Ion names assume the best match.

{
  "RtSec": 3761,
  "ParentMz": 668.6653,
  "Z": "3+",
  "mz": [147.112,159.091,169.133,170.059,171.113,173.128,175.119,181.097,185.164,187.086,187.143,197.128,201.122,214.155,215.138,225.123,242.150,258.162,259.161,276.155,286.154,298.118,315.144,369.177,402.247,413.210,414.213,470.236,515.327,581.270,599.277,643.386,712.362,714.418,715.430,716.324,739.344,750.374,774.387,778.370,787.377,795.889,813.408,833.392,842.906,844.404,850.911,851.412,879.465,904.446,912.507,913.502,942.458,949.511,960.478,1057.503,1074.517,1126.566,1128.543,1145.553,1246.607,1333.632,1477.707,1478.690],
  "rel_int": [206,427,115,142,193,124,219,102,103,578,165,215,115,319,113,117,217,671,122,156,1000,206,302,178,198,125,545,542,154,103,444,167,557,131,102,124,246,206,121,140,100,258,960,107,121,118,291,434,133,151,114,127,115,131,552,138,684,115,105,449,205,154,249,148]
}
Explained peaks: 147.112 = y1, 276.155 = y2, 413.210 = y3, 470.236 = y4, 599.277 = y5, 712.362 = y6, 813.408 = y7, 960.478 = y8, 1074.517 = y9, 1145.553 = y10, 1246.607 = y11, 1333.632 = y12, 739.344 = y14++, 795.889 = y15++, 286.154 = b2, 414.213 = b3, 581.270 = y5-H2O, 942.458 = y8-H2O, 787.377 = y15-NH3++, 850.911 = y16-H2O++, 851.412 = y16-NH3++, 258.162 = a2, 171.113 = int LG, 187.143 = int TL-CO, 197.128 = int TL-H2O, 214.155 = int QL-CO, 215.138 = int TL, 242.150 = int QL, 315.144 = int WQ, 159.091 = imm. W
Candidates, best first:
  VWQLGSSTANFTLEGHEK	almost certain
Mods: none
Calculated mass: 2002.9749 Da
Mass error: -0.4 ppm
Share of listed intensity explained: 67%
Bonds covered: 15 of 17
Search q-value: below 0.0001
Order not fixed by the main ion series: V1-W2, G5-S6

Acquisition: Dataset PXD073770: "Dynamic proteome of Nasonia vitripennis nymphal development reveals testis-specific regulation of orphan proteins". The sample was sourced from Nasonia vitripennis. Tissues crushed in liquid nitrogen, lysed in PBS with 0.1% SDS and protease inhibitors; 15 µg short-run SDS-PAGE, single band in-gel reduced, alkylated, trypsin-digested; label-free nanoLC-MS/MS on Q Exactive HF. Digested with trypsin. The instrument used was Q Exactive HF.